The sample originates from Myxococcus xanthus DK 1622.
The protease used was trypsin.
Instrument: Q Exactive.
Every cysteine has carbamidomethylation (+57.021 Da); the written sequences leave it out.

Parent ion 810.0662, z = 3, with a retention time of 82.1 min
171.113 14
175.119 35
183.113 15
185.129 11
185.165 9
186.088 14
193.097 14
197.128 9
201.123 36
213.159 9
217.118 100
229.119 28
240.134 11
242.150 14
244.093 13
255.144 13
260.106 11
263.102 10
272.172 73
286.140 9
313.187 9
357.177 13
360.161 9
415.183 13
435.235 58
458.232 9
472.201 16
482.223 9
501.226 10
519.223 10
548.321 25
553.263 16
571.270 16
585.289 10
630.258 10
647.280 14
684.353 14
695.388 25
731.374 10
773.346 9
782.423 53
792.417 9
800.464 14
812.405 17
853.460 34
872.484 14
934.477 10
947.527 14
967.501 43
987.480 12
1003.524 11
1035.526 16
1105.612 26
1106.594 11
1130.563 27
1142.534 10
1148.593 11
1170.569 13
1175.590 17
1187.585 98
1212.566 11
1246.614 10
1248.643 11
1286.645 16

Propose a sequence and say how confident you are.
EVVDGALGAGSDAVGYNASFLYPR - 0.99

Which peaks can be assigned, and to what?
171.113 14 internal-LG
175.119 35 y1
183.113 15 ?
185.129 11 internal-AL
185.165 9 ?
186.088 14 internal-NA
193.097 14 ?
197.128 9 ?
201.123 36 a2
213.159 9 ?
217.118 100 ?
229.119 28 b2
240.134 11 ?
242.150 14 internal-GAL
244.093 13 internal-DGA
255.144 13 y2-NH3
260.106 11 ?
263.102 10 ?
272.172 73 y2
286.140 9 internal-DAV
313.187 9 internal-ALGA
357.177 13 internal-DGAL
360.161 9 ?
415.183 13 ?
435.235 58 y3
458.232 9 ?
472.201 16 ?
482.223 9 b5-H2O
501.226 10 ?
519.223 10 ?
548.321 25 y4
553.263 16 b6-H2O
571.270 16 b6
585.289 10 y10-H2O(2+)
630.258 10 ?
647.280 14 ?
684.353 14 b7
695.388 25 y5
731.374 10 ?
773.346 9 ?
782.423 53 y6
792.417 9 ?
800.464 14 ?
812.405 17 ?
853.460 34 y7
872.484 14 ?
934.477 10 ?
947.527 14 ?
967.501 43 y8
987.480 12 ?
1003.524 11 ?
1035.526 16 ?
1105.612 26 ?
1106.594 11 ?
1130.563 27 y9
1142.534 10 b13
1148.593 11 ?
1170.569 13 y10-NH3
1175.590 17 ?
1187.585 98 y10
1212.566 11 ?
1246.614 10 ?
1248.643 11 ?
1286.645 16 y11

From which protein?
Amine oxidase domain-containing protein (MXAN_1943, Q1DAZ2), residues 181 to 204.

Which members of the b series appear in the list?
b2, b6, b7 and b13.

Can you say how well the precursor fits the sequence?
Expected m/z 810.0642; deviation +2.5 ppm.

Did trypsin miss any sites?
No missed sites.